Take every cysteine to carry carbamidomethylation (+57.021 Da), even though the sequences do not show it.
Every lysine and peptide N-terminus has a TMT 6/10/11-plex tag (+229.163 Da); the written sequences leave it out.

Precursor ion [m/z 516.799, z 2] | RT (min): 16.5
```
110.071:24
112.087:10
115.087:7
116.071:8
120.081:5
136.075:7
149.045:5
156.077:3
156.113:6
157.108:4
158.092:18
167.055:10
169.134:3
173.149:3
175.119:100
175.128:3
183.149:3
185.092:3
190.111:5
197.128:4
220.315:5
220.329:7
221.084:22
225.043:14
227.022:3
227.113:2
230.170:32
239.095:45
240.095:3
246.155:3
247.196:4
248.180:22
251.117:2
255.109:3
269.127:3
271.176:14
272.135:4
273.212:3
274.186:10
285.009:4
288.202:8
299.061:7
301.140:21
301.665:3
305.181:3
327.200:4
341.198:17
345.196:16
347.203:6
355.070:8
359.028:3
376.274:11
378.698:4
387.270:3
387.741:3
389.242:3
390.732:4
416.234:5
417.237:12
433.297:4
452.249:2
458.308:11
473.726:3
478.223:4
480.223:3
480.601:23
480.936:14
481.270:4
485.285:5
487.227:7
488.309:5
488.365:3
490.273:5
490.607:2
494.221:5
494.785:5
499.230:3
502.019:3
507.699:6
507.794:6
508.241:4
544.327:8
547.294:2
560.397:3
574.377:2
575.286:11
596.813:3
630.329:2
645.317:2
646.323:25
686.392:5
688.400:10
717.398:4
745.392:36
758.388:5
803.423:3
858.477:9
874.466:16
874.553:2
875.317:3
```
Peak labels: {"y1+": 175.119, "y2+": 288.202, "y3+": 387.270, "y4+": 458.308, "y6+": 688.400, "b1+": 345.196, "b3+": 575.286, "b4+": 646.323, "b5+": 745.392, "b6+": 858.477, "y1-H2O+": 157.108, "y1-NH3+": 158.092, "y2-NH3+": 271.176, "a3+": 547.294, "a5+": 717.398, "precursor-H2O++": 507.794, "imm R-NH3": 112.087, "intact tag": 230.170}
Best hit: DTEAVIR
Confidence in the match: 95%
Runners-up: n/a
Molecular formula: C41[13C]4H78N11[15N]O15; Share of listed intensity explained: 37%; Bonds covered: 5 of 6; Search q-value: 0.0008; Residues the ladder does not order: T2-E3

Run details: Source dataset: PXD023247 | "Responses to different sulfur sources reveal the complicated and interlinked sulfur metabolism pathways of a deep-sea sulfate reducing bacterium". Sample from Oceanidesulfovibrio marinus. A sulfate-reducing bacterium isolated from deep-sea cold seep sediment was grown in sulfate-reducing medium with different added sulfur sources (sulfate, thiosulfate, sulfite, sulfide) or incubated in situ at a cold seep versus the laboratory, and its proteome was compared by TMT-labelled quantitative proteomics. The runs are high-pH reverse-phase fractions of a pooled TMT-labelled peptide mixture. Conditions of this sample: run type: fraction series; strain: CS1; material: cells. Digestion protease: trypsin. The peptide ions were fragmented by HCD; the mass spectrometer was Q Exactive Plus.